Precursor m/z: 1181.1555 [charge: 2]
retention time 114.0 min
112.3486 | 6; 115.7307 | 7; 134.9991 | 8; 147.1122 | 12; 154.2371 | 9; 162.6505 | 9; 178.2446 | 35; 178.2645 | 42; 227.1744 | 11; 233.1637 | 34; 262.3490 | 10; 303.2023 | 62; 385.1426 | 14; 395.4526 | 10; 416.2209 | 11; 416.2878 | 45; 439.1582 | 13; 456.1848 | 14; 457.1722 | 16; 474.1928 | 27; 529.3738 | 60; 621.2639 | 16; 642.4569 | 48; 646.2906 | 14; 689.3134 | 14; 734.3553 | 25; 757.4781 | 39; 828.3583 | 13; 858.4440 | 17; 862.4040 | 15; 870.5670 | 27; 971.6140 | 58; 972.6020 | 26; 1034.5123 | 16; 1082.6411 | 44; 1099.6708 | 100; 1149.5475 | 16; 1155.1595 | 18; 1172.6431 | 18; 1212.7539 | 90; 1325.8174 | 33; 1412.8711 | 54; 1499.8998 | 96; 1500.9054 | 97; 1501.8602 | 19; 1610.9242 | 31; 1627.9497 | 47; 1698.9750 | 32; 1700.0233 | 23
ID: IFSGGSNAQSSLIQTLDILLGVK 99%
Mods: none
Calculated mass: 2360.2951 Da
Precursor mass error: +0.6 ppm
Share of listed intensity explained: 74%
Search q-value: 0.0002
Precursor neutral mass: 2360.296 Da
Residues the ladder does not order: I1-N7, G21-V22
Interpreted peaks: {"147.1122": "y1", "303.2023": "y3", "416.2878": "y4", "529.3738": "y5", "642.4569": "y6", "757.4781": "y7", "870.5670": "y8", "971.6140": "y9", "1099.6708": "y10", "1212.7539": "y11", "1325.8174": "y12", "1412.8711": "y13", "1499.8998": "y14", "1627.9497": "y15", "1698.9750": "y16", "734.3553": "b8", "862.4040": "b9", "1149.5475": "b12", "1082.6411": "y10-NH3", "1610.9242": "y15-NH3", "646.2906": "b7-NH3", "233.1637": "a2", "1172.6431": "parent-NH3++", "227.1744": "internal-LI", "1500.9054": "y14 isotope"}

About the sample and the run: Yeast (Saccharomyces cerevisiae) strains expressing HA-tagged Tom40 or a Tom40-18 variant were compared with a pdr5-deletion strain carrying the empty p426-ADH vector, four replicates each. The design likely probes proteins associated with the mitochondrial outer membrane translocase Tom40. Protease for the digest: trypsin. Fragmentation method: HCD.